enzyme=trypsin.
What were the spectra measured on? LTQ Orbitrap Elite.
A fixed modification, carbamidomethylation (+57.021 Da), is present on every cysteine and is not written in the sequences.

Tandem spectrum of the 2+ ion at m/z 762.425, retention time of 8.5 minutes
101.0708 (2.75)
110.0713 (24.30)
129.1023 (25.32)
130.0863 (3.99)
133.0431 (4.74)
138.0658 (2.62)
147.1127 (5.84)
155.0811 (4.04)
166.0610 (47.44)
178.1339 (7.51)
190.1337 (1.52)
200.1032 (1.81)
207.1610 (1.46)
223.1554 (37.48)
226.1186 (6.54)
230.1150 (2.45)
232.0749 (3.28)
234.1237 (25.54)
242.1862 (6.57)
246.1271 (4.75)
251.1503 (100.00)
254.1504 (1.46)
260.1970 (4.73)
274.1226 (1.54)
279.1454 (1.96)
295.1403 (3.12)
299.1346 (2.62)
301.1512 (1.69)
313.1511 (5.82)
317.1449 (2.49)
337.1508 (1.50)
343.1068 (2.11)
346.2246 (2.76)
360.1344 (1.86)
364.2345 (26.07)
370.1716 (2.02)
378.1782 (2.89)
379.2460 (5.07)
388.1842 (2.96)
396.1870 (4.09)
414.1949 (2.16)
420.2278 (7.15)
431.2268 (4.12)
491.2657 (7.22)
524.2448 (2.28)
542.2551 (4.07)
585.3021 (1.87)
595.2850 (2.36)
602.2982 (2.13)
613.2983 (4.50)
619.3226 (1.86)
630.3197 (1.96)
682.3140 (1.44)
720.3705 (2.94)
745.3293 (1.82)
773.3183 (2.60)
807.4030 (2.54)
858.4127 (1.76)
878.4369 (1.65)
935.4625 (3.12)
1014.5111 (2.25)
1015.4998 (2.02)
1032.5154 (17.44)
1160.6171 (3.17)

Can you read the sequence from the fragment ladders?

Precursor m/z 762.425 at 2+ works out to 1522.835 Da neutral mass.

Take water plus a proton (19.018) as the start and read the y series from the C-terminus:
y1 147.1127: +128.0949 = K
y2 260.1970: +113.0843 = L/I
y3 420.2278: +160.0308 = C(+57.02)
y4 491.2657: +71.0379 = A
y5 619.3226: +128.0569 = Q
y6 720.3705: +101.0479 = T
y7 807.4030: +87.0325 = S
y8 878.4369: +71.0339 = A
y9 935.4625: +57.0256 = G
y10 1032.5154: +97.0529 = P
y11 1160.6171: +128.1017 = K
Last y -> MH+ (whole peptide): 363.23 = a gap of unknown composition

b series, read from the N-terminus, starting from a proton (1.007):
b2 251.1503: +250.1430 = a gap that may be H + L/I (this step gives no order)
b3 364.2345: +113.0842 = L/I

What the steps support is <gap 250.1430>LKPGASTQACLK; they leave the rest open. Any L could be I.

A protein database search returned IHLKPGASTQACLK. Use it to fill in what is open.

IH accounts for the 250.1430 gap (calc. 250.143).
Whole peptide: calculated 1522.829 Da, measured 1522.835.

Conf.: 99%
Peak identities:
mz,ion
101.0708,immonium Q
110.0713,immonium H
129.1023,y1-H2O
130.0863,y1-NH3
133.0431,immonium C(cam)
147.1127,y1
155.0811,int PG
200.1032,int QA
223.1554,a2
226.1186,int PGA
230.1150,int TQ
232.0749,int AC
242.1862,y2-H2O
246.1271,int CL-CO
251.1503,b2
260.1970,y2
274.1226,int CL
299.1346,int STQ-H2O
301.1512,int TQA
313.1511,int PGAS
317.1449,int STQ
346.2246,b3-H2O
360.1344,int QAC
364.2345,b3
379.2460,int HLK
388.1842,int ASTQ
420.2278,y3
491.2657,y4
542.2551,int PGASTQ
602.2982,y5-NH3
619.3226,y5
720.3705,y6
807.4030,y7
878.4369,y8
935.4625,y9
1014.5111,y10-H2O
1032.5154,y10
1160.6171,y11